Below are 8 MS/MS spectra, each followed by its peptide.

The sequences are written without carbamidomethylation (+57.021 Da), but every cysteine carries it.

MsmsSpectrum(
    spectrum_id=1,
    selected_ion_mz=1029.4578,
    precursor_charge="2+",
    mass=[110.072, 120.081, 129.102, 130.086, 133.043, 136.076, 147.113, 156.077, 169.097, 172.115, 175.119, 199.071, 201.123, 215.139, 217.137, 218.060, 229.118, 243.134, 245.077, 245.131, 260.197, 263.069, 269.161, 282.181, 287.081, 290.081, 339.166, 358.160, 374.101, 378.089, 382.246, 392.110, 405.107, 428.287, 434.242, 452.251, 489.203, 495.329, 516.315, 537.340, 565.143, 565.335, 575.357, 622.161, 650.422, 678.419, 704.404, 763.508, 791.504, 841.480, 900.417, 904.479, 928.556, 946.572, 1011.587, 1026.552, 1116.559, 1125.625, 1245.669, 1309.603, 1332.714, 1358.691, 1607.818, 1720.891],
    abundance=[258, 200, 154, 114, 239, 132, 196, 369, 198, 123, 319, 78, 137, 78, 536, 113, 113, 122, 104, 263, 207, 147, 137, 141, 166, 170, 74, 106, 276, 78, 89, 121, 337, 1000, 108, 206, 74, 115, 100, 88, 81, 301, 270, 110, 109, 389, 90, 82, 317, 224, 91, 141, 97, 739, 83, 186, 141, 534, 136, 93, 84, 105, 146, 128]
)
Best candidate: MLEDM[Oxidation]LEEM[Oxidation]AEEFPALK (high)
Mods: oxidation on M5 and oxidation on M9
Elemental formula: C88H140N18O32S3
Calculated monoisotopic mass: 2056.9043 Da
Precursor error: -1.6 ppm
Order not shown by the fragments: M1-L2, E3-D4, M5-L6, E7-M9, A10-E11, P14-A15
Ions assigned: 147.113 is y1, 260.197 is y2, 428.287 is y4, 575.357 is y5, 704.404 is y6, 904.479 is y8, 1309.603 is y11, 245.131 is b2, 489.203 is b4, 129.102 is y1-H2O, 130.086 is y1-NH3, 1116.559 is y10-CH4SO, 1358.691 is y12-CH4SO, 217.137 is a2, 282.181 is int. PAL, 358.160 is int. LED, 374.101 is int. EDM[Oxidation]-H2O, 392.110 is int. EDM[Oxidation], 120.081 is immonium F

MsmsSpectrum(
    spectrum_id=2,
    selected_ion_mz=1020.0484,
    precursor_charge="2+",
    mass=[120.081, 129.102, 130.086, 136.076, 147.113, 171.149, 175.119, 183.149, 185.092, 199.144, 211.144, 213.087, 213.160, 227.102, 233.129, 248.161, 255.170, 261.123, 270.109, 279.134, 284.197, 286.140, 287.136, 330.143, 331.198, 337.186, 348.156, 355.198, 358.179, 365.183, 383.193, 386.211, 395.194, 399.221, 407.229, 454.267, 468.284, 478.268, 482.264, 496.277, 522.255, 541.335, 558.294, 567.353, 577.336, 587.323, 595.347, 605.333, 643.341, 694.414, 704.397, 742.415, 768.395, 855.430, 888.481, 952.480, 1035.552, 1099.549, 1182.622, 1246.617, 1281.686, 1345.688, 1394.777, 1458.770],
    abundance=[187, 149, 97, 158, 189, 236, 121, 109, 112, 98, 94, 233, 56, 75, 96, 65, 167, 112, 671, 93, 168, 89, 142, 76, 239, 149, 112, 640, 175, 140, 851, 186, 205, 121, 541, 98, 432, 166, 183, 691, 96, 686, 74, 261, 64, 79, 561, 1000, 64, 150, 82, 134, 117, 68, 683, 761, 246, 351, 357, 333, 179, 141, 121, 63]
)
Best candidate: VVPDGLLVFFPSYPIM[Oxidation]TK (high)
Mods: oxidation on M16
Elemental formula: C99H151N19O25S
Calculated monoisotopic mass: 2038.0849 Da
Precursor error: -1.3 ppm
Order not shown by the fragments: P3-L6, P14-I15
Ions assigned: 147.113 is y1, 248.161 is y2, 395.194 is y3, 605.333 is y5, 768.395 is y6, 855.430 is y7, 952.480 is y8, 1099.549 is y9, 1246.617 is y10, 1345.688 is y11, 1458.770 is y12, 199.144 is b2, 694.414 is b7, 129.102 is y1-H2O, 130.086 is y1-NH3, 331.198 is y3-CH4SO, 541.335 is y5-CH4SO, 587.323 is y5-H2O, 704.397 is y6-CH4SO, 888.481 is y8-CH4SO, 1035.552 is y9-CH4SO, 1182.622 is y10-CH4SO, 1281.686 is y11-CH4SO, 1394.777 is y12-CH4SO, 171.149 is a2, 270.109 is int. PDG, 284.197 is int. GLL, 286.140 is int. DGL, 330.143 is int. PSY-H2O, 348.156 is int. PSY, 358.179 is int. PIM[Oxidation], 383.193 is int. PDGL, 399.221 is int. DGLL, 496.277 is int. PDGLL, 558.294 is int. PSYPI, 595.347 is int. PDGLLV, 120.081 is immonium F, 136.076 is immonium Y

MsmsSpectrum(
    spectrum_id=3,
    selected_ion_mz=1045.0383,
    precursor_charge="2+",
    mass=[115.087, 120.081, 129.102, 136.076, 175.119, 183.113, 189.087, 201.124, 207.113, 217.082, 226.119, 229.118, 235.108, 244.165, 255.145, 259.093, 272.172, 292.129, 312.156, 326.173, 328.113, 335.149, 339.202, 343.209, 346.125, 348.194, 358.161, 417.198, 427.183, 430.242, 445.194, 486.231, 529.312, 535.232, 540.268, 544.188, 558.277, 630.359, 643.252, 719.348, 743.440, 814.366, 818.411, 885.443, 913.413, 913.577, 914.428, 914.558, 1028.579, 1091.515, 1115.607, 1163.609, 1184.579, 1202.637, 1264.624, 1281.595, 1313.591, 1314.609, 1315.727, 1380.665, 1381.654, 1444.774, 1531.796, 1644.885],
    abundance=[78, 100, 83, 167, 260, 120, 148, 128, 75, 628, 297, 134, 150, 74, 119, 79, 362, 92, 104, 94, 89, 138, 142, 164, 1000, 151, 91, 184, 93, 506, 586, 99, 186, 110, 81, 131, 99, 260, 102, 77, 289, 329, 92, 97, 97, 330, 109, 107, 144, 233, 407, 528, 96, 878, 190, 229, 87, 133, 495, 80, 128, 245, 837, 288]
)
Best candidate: SEEVISELSSDGILTVSAPR (high)
Mods: none
Elemental formula: C88H149N23O35
Calculated monoisotopic mass: 2088.0586 Da
Precursor error: +1.6 ppm
Order not shown by the fragments: S1-E2, D11-I13
Ions assigned: 175.119 is y1, 272.172 is y2, 343.209 is y3, 430.242 is y4, 529.312 is y5, 630.359 is y6, 743.440 is y7, 1028.579 is y10, 1115.607 is y11, 1202.637 is y12, 1315.727 is y13, 1444.774 is y14, 1531.796 is y15, 1644.885 is y16, 217.082 is b2, 346.125 is b3, 445.194 is b4, 558.277 is b5, 255.145 is y2-NH3, 328.113 is b3-H2O, 427.183 is b4-H2O, 540.268 is b5-H2O, 189.087 is a2, 417.198 is a4, 183.113 is int. IS-H2O, 201.124 is int. IS, 229.118 is int. EV, 259.093 is int. EE, 358.161 is int. EEV

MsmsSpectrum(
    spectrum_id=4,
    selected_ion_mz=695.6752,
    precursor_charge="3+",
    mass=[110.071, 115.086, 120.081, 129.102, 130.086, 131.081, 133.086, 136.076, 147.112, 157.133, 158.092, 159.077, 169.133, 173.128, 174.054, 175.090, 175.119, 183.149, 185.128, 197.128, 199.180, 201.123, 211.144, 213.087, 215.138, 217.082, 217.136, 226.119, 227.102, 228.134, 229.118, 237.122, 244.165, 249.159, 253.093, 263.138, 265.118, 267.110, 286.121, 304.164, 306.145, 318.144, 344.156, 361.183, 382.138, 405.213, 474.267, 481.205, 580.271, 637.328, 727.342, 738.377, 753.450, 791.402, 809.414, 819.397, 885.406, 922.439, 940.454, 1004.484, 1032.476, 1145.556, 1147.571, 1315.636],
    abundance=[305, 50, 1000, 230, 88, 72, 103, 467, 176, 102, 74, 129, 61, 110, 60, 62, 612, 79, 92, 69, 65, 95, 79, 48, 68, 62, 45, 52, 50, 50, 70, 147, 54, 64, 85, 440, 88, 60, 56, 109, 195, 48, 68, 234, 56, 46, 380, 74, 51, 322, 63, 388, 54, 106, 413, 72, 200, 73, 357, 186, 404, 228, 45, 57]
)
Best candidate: TGFVVEHDFIMATYLADR (high)
Mods: none
Elemental formula: C95H141N23O28S
Calculated monoisotopic mass: 2084.0037 Da
Precursor error: +0.0 ppm
Order not shown by the fragments: T1-G2, V5-H7, A16-D17
Ions assigned: 175.119 is y1, 361.183 is y3, 474.267 is y4, 637.328 is y5, 738.377 is y6, 809.414 is y7, 940.454 is y8, 1315.636 is y11, 159.077 is b2, 306.145 is b3, 405.213 is b4, 885.406 is b8, 1032.476 is b9, 1145.556 is b10, 158.092 is y1-NH3, 344.156 is y3-NH3, 791.402 is y7-H2O, 922.439 is y8-H2O, 131.081 is a2, 1004.484 is a9, 157.133 is int. LA-CO, 185.128 is int. LA, 201.123 is int. VE-CO, 229.118 is int. VE, 237.122 is int. TY-CO, 253.093 is int. HD, 265.118 is int. TY, 267.110 is int. EH, 304.164 is int. GFV, 382.138 is int. EHD, 481.205 is int. VEHD, 110.071 is immonium H, 120.081 is immonium F, 136.076 is immonium Y

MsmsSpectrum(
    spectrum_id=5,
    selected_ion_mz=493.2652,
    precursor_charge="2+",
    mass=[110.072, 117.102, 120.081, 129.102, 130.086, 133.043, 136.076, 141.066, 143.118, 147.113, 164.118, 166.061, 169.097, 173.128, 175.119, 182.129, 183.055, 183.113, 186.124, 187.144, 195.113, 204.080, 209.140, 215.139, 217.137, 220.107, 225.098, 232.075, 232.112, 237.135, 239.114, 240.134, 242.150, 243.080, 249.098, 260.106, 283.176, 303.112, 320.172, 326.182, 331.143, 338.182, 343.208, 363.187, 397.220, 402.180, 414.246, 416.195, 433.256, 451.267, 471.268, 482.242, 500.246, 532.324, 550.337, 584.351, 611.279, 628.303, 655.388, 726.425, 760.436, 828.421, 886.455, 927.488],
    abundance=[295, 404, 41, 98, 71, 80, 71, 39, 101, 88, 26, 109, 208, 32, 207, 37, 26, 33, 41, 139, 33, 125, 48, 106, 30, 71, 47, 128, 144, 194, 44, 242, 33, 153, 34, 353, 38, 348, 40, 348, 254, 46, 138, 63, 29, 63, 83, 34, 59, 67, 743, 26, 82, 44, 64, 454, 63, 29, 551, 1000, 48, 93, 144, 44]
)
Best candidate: VCAALGAPAR (high)
Mods: only the fixed ones
Elemental formula: C41H72N14O12S
Calculated monoisotopic mass: 984.5175 Da
Precursor error: -1.7 ppm
Order not shown by the fragments: P8-A9
Ions assigned: 175.119 is y1, 343.208 is y3, 414.246 is y4, 471.268 is y5, 584.351 is y6, 655.388 is y7, 726.425 is y8, 886.455 is y9, 260.106 is b2, 331.143 is b3, 402.180 is b4, 326.182 is y3-NH3, 397.220 is y4-NH3, 232.112 is a2, 169.097 is int. AP, 204.080 is int. CA-CO, 232.075 is int. CA, 240.134 is int. APA, 242.150 is int. ALG, 303.112 is int. CAA, 416.195 is int. CAAL, 133.043 is immonium C(cam)

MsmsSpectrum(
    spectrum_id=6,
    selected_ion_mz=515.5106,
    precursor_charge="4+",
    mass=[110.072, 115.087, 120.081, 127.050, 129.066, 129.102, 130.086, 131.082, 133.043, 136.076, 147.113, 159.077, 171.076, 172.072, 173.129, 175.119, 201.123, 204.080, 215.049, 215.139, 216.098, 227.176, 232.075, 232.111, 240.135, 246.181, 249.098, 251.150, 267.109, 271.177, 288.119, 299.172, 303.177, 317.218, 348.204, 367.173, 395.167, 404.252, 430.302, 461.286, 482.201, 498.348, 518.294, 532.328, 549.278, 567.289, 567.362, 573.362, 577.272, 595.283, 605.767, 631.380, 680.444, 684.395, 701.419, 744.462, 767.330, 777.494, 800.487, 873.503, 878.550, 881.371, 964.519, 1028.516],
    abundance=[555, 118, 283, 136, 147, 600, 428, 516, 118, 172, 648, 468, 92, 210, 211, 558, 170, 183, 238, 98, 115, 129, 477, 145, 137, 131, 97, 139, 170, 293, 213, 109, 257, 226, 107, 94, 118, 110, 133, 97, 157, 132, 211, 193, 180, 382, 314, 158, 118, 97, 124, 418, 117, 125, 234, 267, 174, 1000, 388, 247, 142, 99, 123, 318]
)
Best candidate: GAEHSIGDNEGNTPLHLAVK (high)
Mods: none
Elemental formula: C87H139N27O31
Calculated monoisotopic mass: 2058.0130 Da
Precursor error: +0.1 ppm
Order not shown by the fragments: G1-A2, E3-H4, G7-D8, E10-N12
Ions assigned: 147.113 is y1, 246.181 is y2, 317.218 is y3, 430.302 is y4, 567.362 is y5, 680.444 is y6, 777.494 is y7, 878.550 is y8, 129.066 is b2, 395.167 is b4, 482.201 is b5, 595.283 is b6, 767.330 is b8, 881.371 is b9, 129.102 is y1-H2O, 130.086 is y1-NH3, 577.272 is b6-H2O, 367.173 is a4, 567.289 is a6, 348.204 is int. PLH, 461.286 is int. PLHL, 110.072 is immonium H

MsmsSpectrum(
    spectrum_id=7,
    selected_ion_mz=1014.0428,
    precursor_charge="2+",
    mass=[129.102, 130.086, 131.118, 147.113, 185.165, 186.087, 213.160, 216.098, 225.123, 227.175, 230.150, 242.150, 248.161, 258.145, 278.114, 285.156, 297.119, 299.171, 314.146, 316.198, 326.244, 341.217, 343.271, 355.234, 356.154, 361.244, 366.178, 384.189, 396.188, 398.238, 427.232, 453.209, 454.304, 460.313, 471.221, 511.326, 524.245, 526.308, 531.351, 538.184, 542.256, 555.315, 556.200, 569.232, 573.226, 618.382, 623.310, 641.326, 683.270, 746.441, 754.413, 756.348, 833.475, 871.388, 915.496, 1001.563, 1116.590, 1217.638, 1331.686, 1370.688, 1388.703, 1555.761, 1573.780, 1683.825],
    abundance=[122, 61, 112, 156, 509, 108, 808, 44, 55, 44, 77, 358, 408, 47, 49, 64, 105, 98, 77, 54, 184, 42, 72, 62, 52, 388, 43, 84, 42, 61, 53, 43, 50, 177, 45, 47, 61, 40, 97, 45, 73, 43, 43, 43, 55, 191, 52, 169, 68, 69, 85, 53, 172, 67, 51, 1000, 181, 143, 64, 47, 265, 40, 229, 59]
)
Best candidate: VILQGQGNTDPASQSAVITK (high)
Mods: none
Elemental formula: C86H147N25O31
Calculated monoisotopic mass: 2026.0695 Da
Precursor error: +0.8 ppm
Order not shown by the fragments: V1-I2, P11-A12
Ions assigned: 147.113 is y1, 248.161 is y2, 361.244 is y3, 460.313 is y4, 531.351 is y5, 618.382 is y6, 746.441 is y7, 833.475 is y8, 1001.563 is y10, 1116.590 is y11, 1217.638 is y12, 1331.686 is y13, 1388.703 is y14, 1573.780 is y16, 213.160 is b2, 326.244 is b3, 454.304 is b4, 511.326 is b5, 129.102 is y1-H2O, 130.086 is y1-NH3, 230.150 is y2-H2O, 1370.688 is y14-H2O, 1555.761 is y16-H2O, 1683.825 is y17-H2O, 185.165 is a2, 186.087 is int. QG, 216.098 is int. NT, 227.175 is int. IL, 242.150 is int. LQ, 258.145 is int. SAV, 299.171 is int. LQG, 314.146 is int. QGQ, 355.234 is int. ILQ, 384.189 is int. PASQ, 427.232 is int. LQGQ, 471.221 is int. PASQS, 542.256 is int. PASQSA

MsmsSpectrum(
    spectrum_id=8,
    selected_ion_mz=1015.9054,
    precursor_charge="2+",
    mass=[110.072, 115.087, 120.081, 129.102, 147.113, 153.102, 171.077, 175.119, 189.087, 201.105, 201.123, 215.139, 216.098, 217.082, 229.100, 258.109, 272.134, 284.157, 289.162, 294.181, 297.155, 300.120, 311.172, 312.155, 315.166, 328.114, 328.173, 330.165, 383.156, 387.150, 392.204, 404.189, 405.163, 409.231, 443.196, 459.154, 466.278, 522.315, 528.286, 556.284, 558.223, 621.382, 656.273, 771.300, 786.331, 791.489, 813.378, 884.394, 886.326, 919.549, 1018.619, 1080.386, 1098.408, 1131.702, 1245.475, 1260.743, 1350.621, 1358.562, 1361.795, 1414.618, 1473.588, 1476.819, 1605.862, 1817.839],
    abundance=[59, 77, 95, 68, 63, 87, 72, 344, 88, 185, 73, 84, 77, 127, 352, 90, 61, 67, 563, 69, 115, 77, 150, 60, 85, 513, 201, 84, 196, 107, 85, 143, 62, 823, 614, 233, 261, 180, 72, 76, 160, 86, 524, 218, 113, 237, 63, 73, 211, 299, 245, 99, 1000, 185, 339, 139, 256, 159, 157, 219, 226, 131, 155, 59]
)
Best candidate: DDPMVDLFPDDDHDDNR (high)
Mods: none
Elemental formula: C83H119N23O35S
Calculated monoisotopic mass: 2029.7960 Da
Precursor error: +0.1 ppm
Order not shown by the fragments: D1-P3, P9-D10, H13-D14
Ions assigned: 175.119 is y1, 289.162 is y2, 404.189 is y3, 656.273 is y5, 771.300 is y6, 886.326 is y7, 1098.408 is y9, 1245.475 is y10, 1358.562 is y11, 1473.588 is y12, 328.114 is b3, 459.154 is b4, 558.223 is b5, 786.331 is b7, 272.134 is y2-NH3, 300.120 is a3, 201.105 is int. PM-CO, 229.100 is int. PM, 443.196 is int. DPMV, 556.284 is int. PMVDL, 110.072 is immonium H, 120.081 is immonium F

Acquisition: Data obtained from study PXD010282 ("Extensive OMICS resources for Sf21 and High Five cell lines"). The study's record names Spodoptera frugiperda and Trichoplusia ni. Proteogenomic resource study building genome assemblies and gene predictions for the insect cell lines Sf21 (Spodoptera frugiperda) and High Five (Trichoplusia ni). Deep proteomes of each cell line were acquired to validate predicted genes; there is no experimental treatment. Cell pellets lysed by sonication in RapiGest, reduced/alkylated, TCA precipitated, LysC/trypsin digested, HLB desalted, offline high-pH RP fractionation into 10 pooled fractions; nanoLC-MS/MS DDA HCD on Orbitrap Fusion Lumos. The protein sample was treated with trypsin for digestion. Multiply charged fragments may be listed at their singly charged m/z, since the data were charge-deconvoluted.